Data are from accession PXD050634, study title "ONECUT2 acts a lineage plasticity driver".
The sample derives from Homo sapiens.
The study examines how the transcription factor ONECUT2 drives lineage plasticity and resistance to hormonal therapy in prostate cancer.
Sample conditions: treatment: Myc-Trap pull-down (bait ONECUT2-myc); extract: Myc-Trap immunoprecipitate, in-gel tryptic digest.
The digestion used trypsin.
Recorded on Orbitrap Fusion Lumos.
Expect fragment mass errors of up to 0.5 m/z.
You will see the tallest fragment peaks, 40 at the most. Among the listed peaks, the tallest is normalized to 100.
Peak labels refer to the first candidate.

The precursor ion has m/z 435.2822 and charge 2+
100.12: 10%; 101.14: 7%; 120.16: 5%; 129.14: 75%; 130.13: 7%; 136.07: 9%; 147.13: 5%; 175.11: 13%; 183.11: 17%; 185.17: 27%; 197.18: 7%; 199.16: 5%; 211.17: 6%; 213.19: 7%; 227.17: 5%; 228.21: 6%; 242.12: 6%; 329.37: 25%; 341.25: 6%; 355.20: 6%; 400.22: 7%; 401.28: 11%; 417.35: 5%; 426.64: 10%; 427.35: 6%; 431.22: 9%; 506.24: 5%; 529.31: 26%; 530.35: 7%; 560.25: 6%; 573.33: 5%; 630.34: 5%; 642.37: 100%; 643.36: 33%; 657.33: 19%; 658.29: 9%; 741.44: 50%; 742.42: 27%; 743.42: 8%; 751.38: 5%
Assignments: 147.13 is y1 +K, 529.31 is y4 +REP, 642.37 is y5 +I, 741.44 is y6 +V, 228.21 is b2 +KV, 341.25 is b3 +I, 129.14 is y1-H2O, 227.17 is y2-NH3, 355.20 is y3-H2O, 211.17 is b2-NH3, 530.35 is y4 iso1, 643.36 is y5 iso1, 742.42 is y6 iso1
Top candidate: KVIREPK, probability 0.75
Neutral mass: 868.550 Da